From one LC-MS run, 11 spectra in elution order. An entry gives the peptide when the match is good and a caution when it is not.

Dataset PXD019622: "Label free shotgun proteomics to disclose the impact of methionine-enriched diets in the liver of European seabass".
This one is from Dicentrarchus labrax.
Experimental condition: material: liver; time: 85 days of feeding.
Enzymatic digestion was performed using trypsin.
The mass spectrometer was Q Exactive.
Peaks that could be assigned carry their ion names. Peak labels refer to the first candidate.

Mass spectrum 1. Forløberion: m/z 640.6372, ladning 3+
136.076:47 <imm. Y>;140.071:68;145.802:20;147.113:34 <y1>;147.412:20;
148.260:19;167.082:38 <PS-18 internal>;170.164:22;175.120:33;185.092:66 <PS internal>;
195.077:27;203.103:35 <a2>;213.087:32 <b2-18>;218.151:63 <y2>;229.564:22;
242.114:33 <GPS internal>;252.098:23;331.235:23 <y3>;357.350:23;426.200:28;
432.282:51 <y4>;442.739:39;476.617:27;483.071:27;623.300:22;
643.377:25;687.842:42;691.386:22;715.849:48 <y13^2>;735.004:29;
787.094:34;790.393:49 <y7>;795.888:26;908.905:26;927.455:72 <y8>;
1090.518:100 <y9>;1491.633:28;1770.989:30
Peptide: ETTGTGPSVYHENDTIAK
Reliability: 0.90
Competing matches: none found
Modified residues: none
Formula: C81H126N22O32
Calculated mass: 1918.8908 Da
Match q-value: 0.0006

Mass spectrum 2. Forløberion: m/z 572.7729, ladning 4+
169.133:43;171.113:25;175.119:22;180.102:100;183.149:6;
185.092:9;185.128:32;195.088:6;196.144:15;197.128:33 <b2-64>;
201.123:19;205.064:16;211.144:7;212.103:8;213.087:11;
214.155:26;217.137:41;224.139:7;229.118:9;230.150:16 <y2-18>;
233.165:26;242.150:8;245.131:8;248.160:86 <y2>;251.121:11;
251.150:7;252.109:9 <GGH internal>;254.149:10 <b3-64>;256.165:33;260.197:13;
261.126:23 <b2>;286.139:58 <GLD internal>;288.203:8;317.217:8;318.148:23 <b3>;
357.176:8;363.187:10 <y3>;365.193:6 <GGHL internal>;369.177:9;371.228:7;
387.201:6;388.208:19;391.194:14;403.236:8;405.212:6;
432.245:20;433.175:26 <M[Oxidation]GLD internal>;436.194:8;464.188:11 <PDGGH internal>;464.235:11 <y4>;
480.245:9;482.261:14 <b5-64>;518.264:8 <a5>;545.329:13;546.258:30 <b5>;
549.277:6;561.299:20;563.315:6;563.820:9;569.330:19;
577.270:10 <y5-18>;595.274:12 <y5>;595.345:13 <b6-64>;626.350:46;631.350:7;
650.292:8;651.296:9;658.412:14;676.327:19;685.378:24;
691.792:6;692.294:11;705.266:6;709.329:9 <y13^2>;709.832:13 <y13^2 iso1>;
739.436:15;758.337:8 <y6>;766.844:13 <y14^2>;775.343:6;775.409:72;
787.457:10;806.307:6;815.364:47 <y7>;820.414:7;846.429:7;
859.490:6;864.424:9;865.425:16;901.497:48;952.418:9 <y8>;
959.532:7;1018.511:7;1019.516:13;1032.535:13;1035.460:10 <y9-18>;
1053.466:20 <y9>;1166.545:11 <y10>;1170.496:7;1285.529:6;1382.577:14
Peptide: IM[Oxidation]GLDLPDGGHLTHGYMTDTK
Reliability: 0.99
Competing matches: none found
Modified residues: oxidation on M2
Formula: C98H154N26O33S2
Calculated mass: 2287.0613 Da
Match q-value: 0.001
Protein match: glycine hydroxymethyltransferase (LOC127377667, A0A8C4H5R4)

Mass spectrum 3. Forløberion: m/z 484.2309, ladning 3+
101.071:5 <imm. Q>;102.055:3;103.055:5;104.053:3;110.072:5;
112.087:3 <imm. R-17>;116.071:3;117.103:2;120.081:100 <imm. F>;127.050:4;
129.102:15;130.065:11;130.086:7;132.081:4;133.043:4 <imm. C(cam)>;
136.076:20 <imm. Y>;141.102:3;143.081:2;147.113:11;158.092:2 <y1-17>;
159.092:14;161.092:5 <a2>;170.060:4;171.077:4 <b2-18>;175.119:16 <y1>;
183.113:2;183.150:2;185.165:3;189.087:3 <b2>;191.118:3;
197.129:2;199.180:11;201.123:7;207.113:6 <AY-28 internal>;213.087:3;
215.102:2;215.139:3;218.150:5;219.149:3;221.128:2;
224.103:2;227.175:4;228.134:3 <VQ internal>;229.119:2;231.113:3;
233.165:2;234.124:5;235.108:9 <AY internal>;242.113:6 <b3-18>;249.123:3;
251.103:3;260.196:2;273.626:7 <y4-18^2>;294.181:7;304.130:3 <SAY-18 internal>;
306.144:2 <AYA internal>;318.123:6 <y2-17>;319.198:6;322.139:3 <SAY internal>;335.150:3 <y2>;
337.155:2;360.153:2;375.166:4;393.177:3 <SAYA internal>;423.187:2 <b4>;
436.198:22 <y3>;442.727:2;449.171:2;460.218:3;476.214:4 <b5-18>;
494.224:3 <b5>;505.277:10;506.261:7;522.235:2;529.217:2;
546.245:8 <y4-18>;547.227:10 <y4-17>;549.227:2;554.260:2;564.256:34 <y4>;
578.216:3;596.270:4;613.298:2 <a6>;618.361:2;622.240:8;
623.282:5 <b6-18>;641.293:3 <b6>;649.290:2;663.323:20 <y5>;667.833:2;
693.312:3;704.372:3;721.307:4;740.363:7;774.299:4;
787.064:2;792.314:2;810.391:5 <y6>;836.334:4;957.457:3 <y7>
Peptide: TSAYAFFVQTC[Carbamidomethyl]R
Reliability: 0.99
Competing matches: none found
Modified residues: carbamidomethylation on C11
Formula: C65H95N17O19S
Calculated mass: 1449.6711 Da
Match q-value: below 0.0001
Protein match: High mobility group protein B2 (hmgb2b, A0A8P4K544)

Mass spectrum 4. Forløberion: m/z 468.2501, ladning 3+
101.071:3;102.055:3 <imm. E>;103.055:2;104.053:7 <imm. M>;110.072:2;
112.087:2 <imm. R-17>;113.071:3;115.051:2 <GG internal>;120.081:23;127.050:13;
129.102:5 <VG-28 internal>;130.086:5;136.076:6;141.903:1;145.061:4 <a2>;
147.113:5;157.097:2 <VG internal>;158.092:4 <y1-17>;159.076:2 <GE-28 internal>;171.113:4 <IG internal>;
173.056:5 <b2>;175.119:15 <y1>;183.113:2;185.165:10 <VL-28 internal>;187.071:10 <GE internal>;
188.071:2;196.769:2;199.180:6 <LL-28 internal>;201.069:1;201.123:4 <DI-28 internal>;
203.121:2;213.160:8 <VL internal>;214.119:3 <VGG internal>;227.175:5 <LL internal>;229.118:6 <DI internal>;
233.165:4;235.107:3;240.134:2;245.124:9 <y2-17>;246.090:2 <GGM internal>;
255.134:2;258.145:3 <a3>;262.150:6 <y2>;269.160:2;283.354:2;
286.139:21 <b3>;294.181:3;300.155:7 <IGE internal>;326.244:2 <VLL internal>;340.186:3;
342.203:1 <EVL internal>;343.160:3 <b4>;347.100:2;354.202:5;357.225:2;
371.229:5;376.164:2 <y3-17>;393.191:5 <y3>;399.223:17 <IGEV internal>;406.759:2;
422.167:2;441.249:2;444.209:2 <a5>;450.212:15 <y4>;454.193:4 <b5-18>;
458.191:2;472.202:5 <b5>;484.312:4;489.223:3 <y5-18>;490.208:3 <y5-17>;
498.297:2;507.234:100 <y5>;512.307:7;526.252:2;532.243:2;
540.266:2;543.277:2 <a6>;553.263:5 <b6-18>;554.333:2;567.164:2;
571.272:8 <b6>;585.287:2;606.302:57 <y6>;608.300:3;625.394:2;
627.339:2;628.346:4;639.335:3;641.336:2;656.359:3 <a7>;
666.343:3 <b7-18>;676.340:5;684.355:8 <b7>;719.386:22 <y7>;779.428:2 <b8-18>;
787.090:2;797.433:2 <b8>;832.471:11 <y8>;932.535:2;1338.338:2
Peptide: GDIGEVLLVGGMSR
Reliability: 0.99
Competing matches: none found
Modified residues: none
Formula: C59H103N17O20S
Calculated mass: 1401.7286 Da
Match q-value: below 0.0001

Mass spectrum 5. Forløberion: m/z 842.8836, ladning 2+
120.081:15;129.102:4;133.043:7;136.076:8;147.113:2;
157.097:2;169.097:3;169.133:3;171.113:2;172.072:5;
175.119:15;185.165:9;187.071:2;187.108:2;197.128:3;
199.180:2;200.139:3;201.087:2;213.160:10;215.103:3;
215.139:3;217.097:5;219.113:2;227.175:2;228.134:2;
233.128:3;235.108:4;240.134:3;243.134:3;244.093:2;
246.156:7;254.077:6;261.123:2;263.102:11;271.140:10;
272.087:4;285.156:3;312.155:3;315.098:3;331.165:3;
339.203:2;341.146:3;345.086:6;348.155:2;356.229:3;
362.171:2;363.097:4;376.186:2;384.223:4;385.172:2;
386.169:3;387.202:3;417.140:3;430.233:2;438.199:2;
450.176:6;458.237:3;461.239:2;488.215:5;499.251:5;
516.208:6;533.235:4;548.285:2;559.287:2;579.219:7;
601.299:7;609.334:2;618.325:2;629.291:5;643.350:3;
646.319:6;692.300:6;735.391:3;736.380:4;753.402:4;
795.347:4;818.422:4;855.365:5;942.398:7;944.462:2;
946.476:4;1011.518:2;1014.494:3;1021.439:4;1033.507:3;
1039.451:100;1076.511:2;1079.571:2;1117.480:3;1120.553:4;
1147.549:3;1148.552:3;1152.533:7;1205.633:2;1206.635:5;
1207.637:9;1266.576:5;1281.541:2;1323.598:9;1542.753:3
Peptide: not identified

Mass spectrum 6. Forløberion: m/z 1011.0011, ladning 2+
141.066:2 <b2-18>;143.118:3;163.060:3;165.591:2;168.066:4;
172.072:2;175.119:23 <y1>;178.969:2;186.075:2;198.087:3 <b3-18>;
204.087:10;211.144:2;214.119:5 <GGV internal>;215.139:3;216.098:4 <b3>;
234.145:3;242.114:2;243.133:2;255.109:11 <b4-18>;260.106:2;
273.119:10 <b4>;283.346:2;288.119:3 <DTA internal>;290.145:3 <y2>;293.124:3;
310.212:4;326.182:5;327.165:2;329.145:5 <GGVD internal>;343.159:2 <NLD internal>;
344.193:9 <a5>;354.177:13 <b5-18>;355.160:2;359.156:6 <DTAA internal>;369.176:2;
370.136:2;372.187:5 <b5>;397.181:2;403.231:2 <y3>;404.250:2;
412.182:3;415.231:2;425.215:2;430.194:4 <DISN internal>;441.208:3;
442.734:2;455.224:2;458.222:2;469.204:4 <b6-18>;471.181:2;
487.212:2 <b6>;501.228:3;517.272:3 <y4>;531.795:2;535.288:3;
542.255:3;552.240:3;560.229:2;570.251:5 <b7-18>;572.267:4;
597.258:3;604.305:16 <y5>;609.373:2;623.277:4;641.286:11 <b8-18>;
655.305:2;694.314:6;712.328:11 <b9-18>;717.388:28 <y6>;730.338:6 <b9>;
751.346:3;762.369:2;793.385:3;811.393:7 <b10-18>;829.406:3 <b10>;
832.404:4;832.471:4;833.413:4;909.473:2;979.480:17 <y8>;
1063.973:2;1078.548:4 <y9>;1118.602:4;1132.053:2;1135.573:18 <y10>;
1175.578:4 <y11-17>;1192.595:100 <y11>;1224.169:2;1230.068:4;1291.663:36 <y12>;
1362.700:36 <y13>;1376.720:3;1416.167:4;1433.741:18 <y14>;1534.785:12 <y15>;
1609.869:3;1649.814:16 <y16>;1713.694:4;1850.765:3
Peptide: GTGGVDTAAVGGVFDISNLDR
Reliability: 0.99
Competing matches: none found
Modified residues: none
Formula: C85H137N25O32
Calculated mass: 2019.9861 Da
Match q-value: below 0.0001
Protein match: Creatine kinase U-type, mitochondrial (ckmt1, A0A8C4DUQ3)

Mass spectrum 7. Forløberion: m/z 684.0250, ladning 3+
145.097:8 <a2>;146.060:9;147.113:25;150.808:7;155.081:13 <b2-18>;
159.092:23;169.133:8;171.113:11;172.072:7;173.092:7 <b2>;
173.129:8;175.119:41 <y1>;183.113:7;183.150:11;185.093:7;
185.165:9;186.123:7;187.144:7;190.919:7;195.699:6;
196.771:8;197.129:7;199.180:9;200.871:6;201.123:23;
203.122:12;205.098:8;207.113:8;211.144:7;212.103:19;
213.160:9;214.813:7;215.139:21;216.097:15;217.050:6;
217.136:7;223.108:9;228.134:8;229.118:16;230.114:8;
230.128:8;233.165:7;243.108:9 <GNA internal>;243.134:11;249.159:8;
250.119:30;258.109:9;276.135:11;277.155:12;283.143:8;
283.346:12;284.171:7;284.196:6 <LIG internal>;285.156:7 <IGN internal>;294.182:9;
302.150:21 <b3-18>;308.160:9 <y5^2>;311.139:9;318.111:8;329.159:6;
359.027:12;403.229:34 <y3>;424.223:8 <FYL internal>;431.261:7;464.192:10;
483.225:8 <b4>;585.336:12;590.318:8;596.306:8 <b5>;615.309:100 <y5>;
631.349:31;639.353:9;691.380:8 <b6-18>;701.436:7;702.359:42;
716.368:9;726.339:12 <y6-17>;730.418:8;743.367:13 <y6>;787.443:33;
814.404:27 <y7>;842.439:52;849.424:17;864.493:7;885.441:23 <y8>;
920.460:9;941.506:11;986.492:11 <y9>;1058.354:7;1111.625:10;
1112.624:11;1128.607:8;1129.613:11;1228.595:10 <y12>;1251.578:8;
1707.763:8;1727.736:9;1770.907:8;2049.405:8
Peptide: ATFYLLIGNATAAQPDLDR
Reliability: 0.99
Competing matches: none found
Modified residues: none
Formula: C92H144N24O29
Calculated mass: 2049.0531 Da
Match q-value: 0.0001

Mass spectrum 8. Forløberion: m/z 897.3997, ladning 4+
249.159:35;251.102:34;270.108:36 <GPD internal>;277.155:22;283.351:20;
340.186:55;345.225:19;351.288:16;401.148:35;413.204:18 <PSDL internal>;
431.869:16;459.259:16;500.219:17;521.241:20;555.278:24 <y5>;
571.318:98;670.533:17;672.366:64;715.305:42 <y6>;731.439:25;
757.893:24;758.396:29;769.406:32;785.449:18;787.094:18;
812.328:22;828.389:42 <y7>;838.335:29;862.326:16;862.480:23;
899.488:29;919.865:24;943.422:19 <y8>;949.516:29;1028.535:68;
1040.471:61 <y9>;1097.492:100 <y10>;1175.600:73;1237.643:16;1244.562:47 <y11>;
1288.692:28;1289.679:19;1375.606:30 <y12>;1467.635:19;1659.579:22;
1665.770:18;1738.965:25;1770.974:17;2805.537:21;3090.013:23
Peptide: IFPSDLDQSNMHGDSQYYIMFGPDIC[Carbamidomethyl]GYSTK
Reliability: 0.90
Competing matches: none found
Modified residues: carbamidomethylation on C26
Formula: C158H228N38O52S3
Calculated mass: 3585.5527 Da
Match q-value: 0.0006
Protein match: Calreticulin (CALR, M9QRZ6)
Further peaks fit a co-eluting peptide: DYPELFENLTPEAVR, 2+, precursor 896.94. Ions: y3 345.23, y5 571.32, y6 672.37, y7 785.45, y8 899.49, y9 1028.54, y10 1175.60, y11 1288.69

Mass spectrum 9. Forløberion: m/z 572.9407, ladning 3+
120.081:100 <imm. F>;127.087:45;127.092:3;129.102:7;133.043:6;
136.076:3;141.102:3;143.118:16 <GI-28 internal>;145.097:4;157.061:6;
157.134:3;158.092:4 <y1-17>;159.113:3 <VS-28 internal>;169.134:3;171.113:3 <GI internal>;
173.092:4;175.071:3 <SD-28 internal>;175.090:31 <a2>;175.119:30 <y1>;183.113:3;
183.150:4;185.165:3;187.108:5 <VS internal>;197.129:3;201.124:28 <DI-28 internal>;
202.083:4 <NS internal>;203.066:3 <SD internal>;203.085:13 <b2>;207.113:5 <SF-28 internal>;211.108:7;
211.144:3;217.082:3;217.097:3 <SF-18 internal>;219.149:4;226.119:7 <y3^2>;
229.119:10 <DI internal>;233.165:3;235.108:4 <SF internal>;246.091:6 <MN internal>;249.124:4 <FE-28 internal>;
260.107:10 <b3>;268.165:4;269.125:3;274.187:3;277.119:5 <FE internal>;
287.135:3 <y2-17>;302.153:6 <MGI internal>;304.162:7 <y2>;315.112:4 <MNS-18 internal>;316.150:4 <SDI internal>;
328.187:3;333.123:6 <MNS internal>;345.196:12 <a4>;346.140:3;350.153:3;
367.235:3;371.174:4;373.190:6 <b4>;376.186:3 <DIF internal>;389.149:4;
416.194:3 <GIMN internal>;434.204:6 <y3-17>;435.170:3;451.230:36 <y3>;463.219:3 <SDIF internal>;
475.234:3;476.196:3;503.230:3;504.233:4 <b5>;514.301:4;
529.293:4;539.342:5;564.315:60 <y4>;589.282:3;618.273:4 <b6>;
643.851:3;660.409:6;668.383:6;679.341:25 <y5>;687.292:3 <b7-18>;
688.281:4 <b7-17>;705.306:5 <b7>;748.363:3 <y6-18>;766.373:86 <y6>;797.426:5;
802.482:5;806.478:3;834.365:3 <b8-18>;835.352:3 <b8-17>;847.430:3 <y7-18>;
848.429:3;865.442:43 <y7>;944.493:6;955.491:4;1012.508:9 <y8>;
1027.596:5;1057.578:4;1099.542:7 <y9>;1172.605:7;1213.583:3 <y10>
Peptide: AMGIMNSFVSDIFER
Reliability: 0.99
Competing matches: none found
Modified residues: none
Formula: C75H117N19O23S2
Calculated mass: 1715.8011 Da
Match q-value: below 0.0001

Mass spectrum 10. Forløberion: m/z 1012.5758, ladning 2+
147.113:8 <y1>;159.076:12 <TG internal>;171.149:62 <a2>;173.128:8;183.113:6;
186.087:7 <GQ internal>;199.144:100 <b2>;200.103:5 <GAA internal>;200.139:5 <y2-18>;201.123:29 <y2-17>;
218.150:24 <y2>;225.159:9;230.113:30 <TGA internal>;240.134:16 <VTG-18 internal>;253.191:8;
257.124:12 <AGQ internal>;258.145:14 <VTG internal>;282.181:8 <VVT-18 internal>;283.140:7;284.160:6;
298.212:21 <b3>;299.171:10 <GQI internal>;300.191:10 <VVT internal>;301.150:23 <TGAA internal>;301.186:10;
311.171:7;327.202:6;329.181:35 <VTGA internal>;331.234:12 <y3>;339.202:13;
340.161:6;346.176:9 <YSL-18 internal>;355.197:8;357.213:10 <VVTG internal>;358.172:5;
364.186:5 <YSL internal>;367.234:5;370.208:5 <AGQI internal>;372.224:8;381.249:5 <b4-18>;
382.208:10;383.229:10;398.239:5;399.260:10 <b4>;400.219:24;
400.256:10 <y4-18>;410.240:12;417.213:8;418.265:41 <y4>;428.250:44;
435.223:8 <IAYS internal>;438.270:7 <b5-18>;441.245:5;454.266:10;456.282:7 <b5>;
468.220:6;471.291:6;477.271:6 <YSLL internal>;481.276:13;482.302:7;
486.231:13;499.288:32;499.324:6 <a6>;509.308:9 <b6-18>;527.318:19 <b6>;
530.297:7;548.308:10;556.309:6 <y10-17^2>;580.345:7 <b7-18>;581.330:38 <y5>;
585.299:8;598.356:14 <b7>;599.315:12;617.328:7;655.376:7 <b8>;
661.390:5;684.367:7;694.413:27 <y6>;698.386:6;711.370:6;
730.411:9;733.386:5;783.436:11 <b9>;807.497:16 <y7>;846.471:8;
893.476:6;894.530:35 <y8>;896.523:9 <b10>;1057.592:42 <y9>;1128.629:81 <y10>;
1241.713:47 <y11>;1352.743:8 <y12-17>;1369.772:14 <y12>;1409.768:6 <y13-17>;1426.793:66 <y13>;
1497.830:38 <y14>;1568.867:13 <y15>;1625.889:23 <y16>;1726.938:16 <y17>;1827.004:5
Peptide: VVVTGAAGQIAYSLLYSIAK
Reliability: 0.99
Competing matches: none found
Modified residues: none
Formula: C94H154N22O27
Calculated mass: 2023.1354 Da
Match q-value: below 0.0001
Protein match: Malate dehydrogenase (LOC127355049, A0A8C4GJ15)

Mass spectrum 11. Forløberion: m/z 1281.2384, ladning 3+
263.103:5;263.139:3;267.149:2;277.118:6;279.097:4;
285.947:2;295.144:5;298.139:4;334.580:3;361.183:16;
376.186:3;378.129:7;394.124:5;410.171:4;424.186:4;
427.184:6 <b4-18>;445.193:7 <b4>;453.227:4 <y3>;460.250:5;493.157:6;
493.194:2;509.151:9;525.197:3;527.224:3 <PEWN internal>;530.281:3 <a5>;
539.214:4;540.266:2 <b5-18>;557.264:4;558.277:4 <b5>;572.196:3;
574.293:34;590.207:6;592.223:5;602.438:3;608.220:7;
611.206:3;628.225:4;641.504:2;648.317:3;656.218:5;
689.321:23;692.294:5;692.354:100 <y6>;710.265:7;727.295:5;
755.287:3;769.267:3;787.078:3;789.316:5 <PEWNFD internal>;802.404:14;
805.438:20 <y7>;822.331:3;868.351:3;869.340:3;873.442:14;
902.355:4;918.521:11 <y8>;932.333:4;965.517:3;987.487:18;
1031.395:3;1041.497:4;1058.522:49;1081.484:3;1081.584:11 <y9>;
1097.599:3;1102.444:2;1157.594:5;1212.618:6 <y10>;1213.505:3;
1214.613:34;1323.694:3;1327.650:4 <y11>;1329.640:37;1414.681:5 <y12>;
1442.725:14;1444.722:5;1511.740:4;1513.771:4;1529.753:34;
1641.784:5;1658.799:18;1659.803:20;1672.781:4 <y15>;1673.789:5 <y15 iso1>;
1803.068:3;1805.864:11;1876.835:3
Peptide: SIEDLPEWNFDGSSTYQAEGSNSDMYLIPAAMFR
Reliability: 0.90
Competing matches: none found
Modified residues: none
Formula: C169H245N41O58S2
Calculated mass: 3840.6924 Da
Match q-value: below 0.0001
Protein match: Glutamine synthetase (glula, A0A8C4GEC9)
Further peaks fit a co-eluting peptide: VYDDDFFESLDGVANALDNVDAR, 2+, precursor 1280.58. Ions: b2 263.14, y3 361.18, y4 460.25, b4 493.19, y5 574.29, b5 608.22, y6 689.32, b6 755.29, y7 802.40, y8 873.44, b7 902.36, y9 987.49, b8 1031.40, y10 1058.52, y11 1157.59, y12 1214.61, y13 1329.64, y14 1442.73, y15 1529.75, y16 1658.80, y17 1805.86